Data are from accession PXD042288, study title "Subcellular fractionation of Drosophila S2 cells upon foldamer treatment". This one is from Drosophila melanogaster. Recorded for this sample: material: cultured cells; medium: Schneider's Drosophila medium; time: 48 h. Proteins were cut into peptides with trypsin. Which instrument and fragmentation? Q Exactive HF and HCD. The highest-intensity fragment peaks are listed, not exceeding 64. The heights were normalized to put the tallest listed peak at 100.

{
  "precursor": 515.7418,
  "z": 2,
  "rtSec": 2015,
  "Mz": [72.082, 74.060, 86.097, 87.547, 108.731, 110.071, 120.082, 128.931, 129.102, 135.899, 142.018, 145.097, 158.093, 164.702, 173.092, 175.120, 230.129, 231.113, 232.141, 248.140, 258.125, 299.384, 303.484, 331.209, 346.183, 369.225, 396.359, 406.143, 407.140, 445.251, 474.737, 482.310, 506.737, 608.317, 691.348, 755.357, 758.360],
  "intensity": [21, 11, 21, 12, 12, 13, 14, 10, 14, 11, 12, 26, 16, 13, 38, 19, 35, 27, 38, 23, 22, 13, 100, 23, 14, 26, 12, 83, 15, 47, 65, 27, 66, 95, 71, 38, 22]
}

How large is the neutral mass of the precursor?
M = (m/z − 1.00728) × 2 = 1029.469 Da.

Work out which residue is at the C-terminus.
R = arginine.

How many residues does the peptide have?
8 residues in total.

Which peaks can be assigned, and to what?
- y1, 175.12
- y2, 232.14
- y3, 331.21
- y4, 445.25
- y5, 608.32
- y6, 755.36
- y1-NH3, 158.09
- b2-H2O, 258.13
- b3-NH3, 406.14
- a2, 248.14
- precursor-H2O++, 506.74
- imm. V, 72.08
- imm. F, 120.08

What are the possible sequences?
QFM(+15.99)YNVGR
Assignment confidence: almost certain, 99%

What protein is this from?
LD43819p (Dmel\CG1416, Q9V9Q4), residues 137 to 144.

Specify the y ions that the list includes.
y1, y2, y3, y4, y5 and y6.

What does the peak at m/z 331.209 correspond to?
m/z 331.209: y3, the last 3 residues (VGR), charge 1+.